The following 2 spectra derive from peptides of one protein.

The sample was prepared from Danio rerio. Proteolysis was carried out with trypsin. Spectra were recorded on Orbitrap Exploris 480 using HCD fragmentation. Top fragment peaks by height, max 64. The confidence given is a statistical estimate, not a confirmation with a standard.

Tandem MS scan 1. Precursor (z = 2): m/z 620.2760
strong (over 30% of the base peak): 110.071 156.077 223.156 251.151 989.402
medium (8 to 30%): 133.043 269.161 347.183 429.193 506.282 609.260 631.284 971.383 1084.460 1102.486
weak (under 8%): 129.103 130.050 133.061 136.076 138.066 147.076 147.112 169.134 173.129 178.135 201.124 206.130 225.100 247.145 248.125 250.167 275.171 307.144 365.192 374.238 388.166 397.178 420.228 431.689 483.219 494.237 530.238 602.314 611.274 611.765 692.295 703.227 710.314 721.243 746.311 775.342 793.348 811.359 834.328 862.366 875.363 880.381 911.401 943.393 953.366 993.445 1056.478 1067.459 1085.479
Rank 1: HLNEDTTC(cam)LH (prob. 0.99)
Marked peaks: 110.071 imm. H; 133.043 imm. C(cam); 138.066 y1-H2O; 156.077 y1; 223.156 a2; 251.151 b2; 269.161 y2; 307.144 y5-H2O 2+; 347.183 b3-H2O; 365.192 b3; 397.178 b7-H2O 2+; 429.193 y3; 494.237 b4; 530.238 y4; 609.260 b5; 611.274 parent-H2O 2+; 611.765 parent-NH3 2+; 631.284 y5; 692.295 b6-H2O; 710.314 b6; 746.311 y6; 793.348 b7-H2O; 811.359 b7; 875.363 y7; 943.393 a8; 953.366 b8-H2O; 971.383 b8; 989.402 y8; 1056.478 a9; 1067.459 b9-NH3; 1084.460 b9; 1102.486 y9

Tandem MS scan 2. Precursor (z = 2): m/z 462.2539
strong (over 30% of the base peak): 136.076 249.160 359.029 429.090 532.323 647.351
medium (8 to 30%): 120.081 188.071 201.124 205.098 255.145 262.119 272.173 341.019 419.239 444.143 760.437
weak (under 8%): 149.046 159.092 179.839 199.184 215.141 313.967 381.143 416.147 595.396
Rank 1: YLDLFPR (prob. 0.99)
Marked peaks: 120.081 imm. F; 136.076 imm. Y; 249.160 a2; 255.145 y2-NH3; 272.173 y2; 419.239 y3; 532.323 y4; 647.351 y5; 760.437 y6

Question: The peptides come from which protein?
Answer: Thimet oligopeptidase isoform X1 (thop1, A0AC58GQ34).

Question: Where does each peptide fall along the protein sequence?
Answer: HLNEDTTCLH (199-208), YLDLFPR (430-436).

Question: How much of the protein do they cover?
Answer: Residues covered: 17; residues in the protein: 707; coverage: 2%.